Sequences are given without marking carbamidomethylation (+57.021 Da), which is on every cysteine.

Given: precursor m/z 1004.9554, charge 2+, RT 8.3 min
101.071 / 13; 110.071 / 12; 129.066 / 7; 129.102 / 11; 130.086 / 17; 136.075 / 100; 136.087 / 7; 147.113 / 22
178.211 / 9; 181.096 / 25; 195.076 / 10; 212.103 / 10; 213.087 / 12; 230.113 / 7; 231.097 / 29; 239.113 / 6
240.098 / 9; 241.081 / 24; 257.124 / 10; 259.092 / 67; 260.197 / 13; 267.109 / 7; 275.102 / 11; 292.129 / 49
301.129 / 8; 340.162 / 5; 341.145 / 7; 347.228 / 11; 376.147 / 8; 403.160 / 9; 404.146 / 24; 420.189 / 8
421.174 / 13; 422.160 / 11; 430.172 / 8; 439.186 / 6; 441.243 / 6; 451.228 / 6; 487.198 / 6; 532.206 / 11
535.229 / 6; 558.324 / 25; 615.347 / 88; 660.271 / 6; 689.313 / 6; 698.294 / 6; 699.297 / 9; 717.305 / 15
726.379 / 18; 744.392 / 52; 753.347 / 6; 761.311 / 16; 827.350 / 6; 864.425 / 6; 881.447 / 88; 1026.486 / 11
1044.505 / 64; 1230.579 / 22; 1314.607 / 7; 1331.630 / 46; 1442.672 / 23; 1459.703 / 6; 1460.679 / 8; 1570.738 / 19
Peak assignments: 147.113 -> y(1) | 260.197 -> y(2) | 347.228 -> y(3) | 558.324 -> y(5) | 615.347 -> y(6) | 744.392 -> y(7) | 881.447 -> y(8) | 1044.505 -> y(9) | 1230.579 -> y(10) | 1331.630 -> y(11) | 1459.703 -> y(12) | 259.092 -> b(2) | 422.160 -> b(3) | 129.102 -> y(1)-18 | 130.086 -> y(1)-17 | 726.379 -> y(7)-18 | 864.425 -> y(8)-17 | 1026.486 -> y(9)-18 | 1314.607 -> y(11)-17 | 1442.672 -> y(12)-17 | 1570.738 -> y(13)-17 | 241.081 -> b(2)-18 | 404.146 -> b(3)-18 | 532.206 -> b(4)-18 | 660.271 -> b(5)-18 | 761.311 -> b(6)-18 | 717.305 -> b(11)-18^2 | 231.097 -> a(2) | 212.103 -> internal PN | 230.113 -> internal QT | 239.113 -> internal HE-28 | 257.124 -> internal QQ | 267.109 -> internal HE | 292.129 -> internal YQ | 301.129 -> internal YH | 403.160 -> internal EYQ-18 | 420.189 -> internal YQQ | 421.174 -> internal EYQ | 430.172 -> internal YHE | 101.071 -> Imm-Q | 110.071 -> Imm-H | 136.075 -> Imm-Y
Best match: EEYQQTWYHEGPNSLK [99%]
Mods: none
Molecular formula: C90H125N23O30
Theoretical neutral mass: 2007.8963 Da
Precursor mass error: -0.0 ppm
Backbone bonds with an ion: 13 of 15
Precursor neutral mass: 2007.896 Da

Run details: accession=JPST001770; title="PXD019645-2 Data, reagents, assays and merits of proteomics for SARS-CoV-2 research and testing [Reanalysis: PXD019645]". The protein sample was treated with trypsin for digestion. The measurements were made on Orbitrap Fusion Lumos.